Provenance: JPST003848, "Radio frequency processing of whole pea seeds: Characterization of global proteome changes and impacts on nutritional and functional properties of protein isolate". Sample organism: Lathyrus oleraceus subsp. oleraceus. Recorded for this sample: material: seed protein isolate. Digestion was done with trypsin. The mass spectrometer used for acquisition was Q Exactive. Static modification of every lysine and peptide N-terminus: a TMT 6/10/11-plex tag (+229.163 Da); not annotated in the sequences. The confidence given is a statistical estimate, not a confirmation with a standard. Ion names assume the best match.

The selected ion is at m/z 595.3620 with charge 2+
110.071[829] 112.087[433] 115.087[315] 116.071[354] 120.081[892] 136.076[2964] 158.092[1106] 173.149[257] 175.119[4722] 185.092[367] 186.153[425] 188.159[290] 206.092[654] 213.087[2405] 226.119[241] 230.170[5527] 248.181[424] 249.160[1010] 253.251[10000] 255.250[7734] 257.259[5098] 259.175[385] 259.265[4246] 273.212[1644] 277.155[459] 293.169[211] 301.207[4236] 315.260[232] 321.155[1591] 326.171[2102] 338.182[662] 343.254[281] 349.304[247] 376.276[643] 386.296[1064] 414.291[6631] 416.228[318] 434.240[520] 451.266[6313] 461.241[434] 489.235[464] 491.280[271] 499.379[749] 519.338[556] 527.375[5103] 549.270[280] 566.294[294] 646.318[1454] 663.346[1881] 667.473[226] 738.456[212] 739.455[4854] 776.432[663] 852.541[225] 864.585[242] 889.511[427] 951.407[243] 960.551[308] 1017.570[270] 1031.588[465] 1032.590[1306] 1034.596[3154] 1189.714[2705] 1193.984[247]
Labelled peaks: 175.119 y1 +R | 338.182 y2 +Y | 451.266 y3 +L | 566.294 y4 +D | 663.346 y5 +P | 776.432 y6 +I | 889.511 y7 +L | 301.207 b1 +A | 414.291 b2 +L | 527.375 b3 +I | 739.455 b5 +PD | 852.541 b6 +L | 158.092 y1-NH3 | 321.155 y2-NH3 | 434.240 y3-NH3 | 549.270 y4-NH3 | 646.318 y5-NH3 | 273.212 a1 | 386.296 a2 | 499.379 a3 | 1189.714 precursor | 185.092 PD-CO internal | 213.087 PD internal | 249.160 LY-CO internal | 277.155 LY internal | 326.171 IPD internal | 489.235 PDLY internal | 112.087 Imm-R-NH3 | 136.076 Imm-Y | 230.170 tag ion
Putative peptide: ALIPDLYR
Match probability: 99%
Mods: only the fixed ones
Explained intensity: 60%
Cleavages seen: 7 of 7
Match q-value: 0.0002
Taxon: Pisum sativum
Observed mass: 1188.709 Da
Order taken from the database: none